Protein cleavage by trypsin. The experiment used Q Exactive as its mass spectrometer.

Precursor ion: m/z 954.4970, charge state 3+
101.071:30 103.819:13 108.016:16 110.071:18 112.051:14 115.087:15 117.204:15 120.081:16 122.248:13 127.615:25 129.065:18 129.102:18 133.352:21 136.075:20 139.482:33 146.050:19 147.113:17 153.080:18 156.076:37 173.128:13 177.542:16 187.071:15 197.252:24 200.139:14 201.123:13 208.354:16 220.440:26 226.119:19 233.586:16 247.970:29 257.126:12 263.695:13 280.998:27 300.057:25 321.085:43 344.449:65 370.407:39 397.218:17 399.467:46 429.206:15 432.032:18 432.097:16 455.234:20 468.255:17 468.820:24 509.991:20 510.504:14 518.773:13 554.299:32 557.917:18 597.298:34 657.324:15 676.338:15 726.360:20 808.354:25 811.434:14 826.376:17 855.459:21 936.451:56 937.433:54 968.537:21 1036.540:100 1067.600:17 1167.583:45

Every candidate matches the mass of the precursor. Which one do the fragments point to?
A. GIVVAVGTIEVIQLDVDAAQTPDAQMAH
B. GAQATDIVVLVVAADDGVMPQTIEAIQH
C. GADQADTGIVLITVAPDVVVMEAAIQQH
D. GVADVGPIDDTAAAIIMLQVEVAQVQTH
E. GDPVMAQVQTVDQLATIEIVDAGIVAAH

B fits best. The number of matched b and y ions is 1 for A, 15 for B, 2 for C, 3 for D and 3 for E.

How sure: firm
Fragment assignments:
- 101.071: a2
- 110.071: imm H
- 129.065: b2
- 156.076: y1
- 226.119: y4-NH3²⁺
- 257.126: b3
- 397.218: y3
- 429.206: b5
- 468.255: y4
- 518.773: y9²⁺
- 597.298: y5
- 657.324: b7
- 811.434: y7
- 855.459: b9
- 968.537: b10
- 1036.540: y9
- 1067.600: b11
- 1167.583: y10